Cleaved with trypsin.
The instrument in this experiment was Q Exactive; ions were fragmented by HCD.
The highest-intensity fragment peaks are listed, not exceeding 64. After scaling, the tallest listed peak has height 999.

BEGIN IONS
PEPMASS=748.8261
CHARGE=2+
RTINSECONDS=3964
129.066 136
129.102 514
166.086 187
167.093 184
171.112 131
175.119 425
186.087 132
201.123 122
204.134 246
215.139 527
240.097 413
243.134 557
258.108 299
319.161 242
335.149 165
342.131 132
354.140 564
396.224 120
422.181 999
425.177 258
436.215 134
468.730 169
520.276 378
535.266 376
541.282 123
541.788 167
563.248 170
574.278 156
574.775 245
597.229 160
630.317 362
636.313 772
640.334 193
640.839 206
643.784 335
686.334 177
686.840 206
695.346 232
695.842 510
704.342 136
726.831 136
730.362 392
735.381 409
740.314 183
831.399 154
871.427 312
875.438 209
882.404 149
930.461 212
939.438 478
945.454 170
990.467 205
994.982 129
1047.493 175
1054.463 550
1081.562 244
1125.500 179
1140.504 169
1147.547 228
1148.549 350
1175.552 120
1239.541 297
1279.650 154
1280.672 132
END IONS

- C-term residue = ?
  Arginine, R.

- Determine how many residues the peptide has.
  Number of residues: 13.

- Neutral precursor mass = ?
  It is 1495.638 Da, since (m/z − 1.00728) × 2 gives that value.

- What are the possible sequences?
    EQNADGM[Oxidation]VTISC[Carbamidomethyl]R, 99%

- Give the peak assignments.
  175.12 [y1] | 240.10 [b2-H2O] | 258.11 [b2] | 335.15 [y2] | 354.14 [b3-H2O] | 422.18 [y3] | 425.18 [b4-H2O] | 535.27 [y4] | 597.23 [b6-H2O] | 636.31 [y5] | 735.38 [y6] | 740.31 [prec-NH3²⁺] | 875.44 [y8-CH4SO] | 939.44 [y8] | 990.47 [y9-CH4SO] | 1054.46 [y9] | 1125.50 [y10] | 1175.55 [y11-CH4SO] | 1239.54 [y11]